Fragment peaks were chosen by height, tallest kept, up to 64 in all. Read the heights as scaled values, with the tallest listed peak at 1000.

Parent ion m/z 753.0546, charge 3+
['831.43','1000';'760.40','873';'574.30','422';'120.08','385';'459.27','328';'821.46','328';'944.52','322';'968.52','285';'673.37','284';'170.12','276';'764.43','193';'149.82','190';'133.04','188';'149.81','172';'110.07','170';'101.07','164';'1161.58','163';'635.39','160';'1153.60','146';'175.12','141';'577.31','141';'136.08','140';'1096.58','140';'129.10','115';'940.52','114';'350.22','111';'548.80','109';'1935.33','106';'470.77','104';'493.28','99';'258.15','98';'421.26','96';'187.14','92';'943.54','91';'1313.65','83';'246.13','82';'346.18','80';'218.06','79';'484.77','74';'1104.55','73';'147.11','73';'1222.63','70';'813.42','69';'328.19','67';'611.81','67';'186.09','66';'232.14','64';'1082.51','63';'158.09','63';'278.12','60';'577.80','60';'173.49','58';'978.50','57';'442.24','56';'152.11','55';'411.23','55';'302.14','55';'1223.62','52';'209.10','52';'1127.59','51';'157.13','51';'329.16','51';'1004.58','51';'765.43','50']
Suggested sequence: LVHAK(hib)EGFQGC(cam)LASVDLNGR, good
Elemental formula: C97H157N29O31S
Monoisotopic mass: 2256.1321 Da
Intensity explained: 76%
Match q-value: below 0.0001
Organism: Mus musculus
Observed mass: 2256.142 Da
Order not shown by the fragments: L1-H3
Assigned peaks: 831.43 [y8], 760.40 [y7], 574.30 [y5], 120.08 [immonium F], 459.27 [y4], 821.46 [b7], 944.52 [y9], 968.52 [b8], 673.37 [y6], 764.43 [b6], 133.04 [immonium C(cam)], 110.07 [immonium H], 101.07 [immonium Q], 1161.58 [y11], 635.39 [b5], 1153.60 [b10], 175.12 [y1], 577.31 [b10++], 1096.58 [b9], 940.52 [a8], 350.22 [b3], 548.80 [b9++], 258.15 [internal ASV], 421.26 [b4], 1313.65 [b11], 346.18 [y3], 218.06 [internal GC(cam)], 1104.55 [y10], 813.42 [y8-H2O], 328.19 [internal VDL], 186.09 [internal QG], 232.14 [y2], 158.09 [y1-NH3], 442.24 [y4-NH3], 411.23 [b7++], 302.14 [internal SVD], 209.10 [internal HA], 329.16 [y3-NH3]

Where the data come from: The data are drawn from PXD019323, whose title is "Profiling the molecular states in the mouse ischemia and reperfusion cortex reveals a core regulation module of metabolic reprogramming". The sample was obtained from Mus musculus. The digestion used trypsin. Acquired on Q Exactive Plus with HCD.